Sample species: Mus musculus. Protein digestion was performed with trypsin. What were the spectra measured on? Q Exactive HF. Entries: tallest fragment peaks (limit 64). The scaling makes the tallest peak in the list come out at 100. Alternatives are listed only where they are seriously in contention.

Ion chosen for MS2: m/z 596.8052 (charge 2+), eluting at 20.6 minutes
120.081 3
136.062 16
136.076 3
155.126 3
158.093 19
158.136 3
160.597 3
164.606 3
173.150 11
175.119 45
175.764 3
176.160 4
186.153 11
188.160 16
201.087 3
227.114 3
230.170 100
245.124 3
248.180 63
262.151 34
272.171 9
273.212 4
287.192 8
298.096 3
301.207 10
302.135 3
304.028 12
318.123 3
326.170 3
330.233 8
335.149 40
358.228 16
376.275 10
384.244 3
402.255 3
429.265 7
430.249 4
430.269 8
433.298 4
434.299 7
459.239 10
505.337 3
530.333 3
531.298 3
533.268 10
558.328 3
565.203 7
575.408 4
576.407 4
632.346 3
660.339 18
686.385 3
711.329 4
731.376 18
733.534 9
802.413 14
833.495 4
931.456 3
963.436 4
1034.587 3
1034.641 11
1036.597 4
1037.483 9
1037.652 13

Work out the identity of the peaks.
y1 +R	175.119
y2 +S	262.151
y5 +AAE	533.268
b1 +[TMT6plex]-A	301.207
b2 +E	430.249
b3 +T	531.298
b4 +E	660.339
b5 +A	731.376
b6 +A	802.413
b7 +E	931.456
y1-NH3	158.093
y2-NH3	245.124
a1	273.212
a2	402.255
a4	632.346
TEA internal	302.135
cleaved tag	230.170

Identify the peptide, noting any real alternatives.
1) [TMT6plex]-AETEAAESR (almost certain)

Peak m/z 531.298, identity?
That's b3 at m/z 531.298, in other words the first 3 residues (AET), charge 1+.

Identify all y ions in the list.
y1, y2 and y5.

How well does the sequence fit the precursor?
The calculated m/z comes out at 596.8040, for an error of +2.0 ppm.

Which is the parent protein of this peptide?
Calmin (Clmn, Q8C5W0), residues 624 to 632.